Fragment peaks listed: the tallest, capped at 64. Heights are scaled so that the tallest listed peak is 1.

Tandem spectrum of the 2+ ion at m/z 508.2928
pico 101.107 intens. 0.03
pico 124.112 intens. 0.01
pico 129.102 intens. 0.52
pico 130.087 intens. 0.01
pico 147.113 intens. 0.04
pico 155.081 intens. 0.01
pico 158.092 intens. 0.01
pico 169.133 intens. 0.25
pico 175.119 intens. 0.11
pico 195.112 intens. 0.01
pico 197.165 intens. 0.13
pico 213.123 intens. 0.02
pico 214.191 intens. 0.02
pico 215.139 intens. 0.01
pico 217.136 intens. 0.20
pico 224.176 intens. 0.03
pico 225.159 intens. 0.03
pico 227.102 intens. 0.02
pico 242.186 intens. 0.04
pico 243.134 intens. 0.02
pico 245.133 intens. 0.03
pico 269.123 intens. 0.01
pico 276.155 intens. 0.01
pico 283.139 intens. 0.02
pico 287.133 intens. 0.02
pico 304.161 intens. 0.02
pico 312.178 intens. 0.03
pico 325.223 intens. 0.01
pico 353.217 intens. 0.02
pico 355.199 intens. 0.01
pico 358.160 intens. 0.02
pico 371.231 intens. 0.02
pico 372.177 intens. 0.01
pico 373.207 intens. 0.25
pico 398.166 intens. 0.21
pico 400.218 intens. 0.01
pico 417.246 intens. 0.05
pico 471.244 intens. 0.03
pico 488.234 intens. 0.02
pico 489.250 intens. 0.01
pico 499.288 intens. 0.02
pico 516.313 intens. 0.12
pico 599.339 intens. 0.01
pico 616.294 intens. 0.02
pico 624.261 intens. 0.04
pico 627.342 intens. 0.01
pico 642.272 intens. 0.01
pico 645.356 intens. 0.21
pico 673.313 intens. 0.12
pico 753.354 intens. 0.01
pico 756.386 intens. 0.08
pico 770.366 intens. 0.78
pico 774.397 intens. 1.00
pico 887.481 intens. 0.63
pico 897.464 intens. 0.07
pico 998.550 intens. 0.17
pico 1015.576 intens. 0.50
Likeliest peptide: KIEEVIER (confidence 80%); or KLEEVLER (confidence 20%)
The I/L forms fit the peaks equally well.
Measured neutral mass: 1014.571 Da
Fragment annotation (best match): {"y6": 774.397, "y7": 887.481, "parent": 1015.576, "y5": 645.356, "y4": 516.313, "y1": 175.119, "y6-H2O": 756.386, "y3": 417.246, "b2": 242.186, "a1": 101.107, "b2-H2O": 224.176, "b2-NH3": 225.159, "int(IEEV)": 471.244, "a2": 214.191, "y2-NH3": 287.133, "parent-H2O^2": 499.288, "int(EEV)": 358.160, "y2": 304.161, "int(IE)": 243.134, "b3-H2O": 353.217, "b3": 371.231, "y3-NH3": 400.218, "y5-H2O": 627.342, "int(IEE)": 372.177, "y1-NH3": 158.092, "b5": 599.339, "int(IE-CO)": 215.139}

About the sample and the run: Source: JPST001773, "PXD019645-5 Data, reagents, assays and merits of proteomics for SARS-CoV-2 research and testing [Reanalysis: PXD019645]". Cell lysate digested and fractionated offline (about 48 fractions); fractions analysed by LC-MS/MS on an Orbitrap Fusion Lumos, processed with MaxQuant. The protease here was trypsin. The spectra were recorded on Orbitrap Fusion Lumos.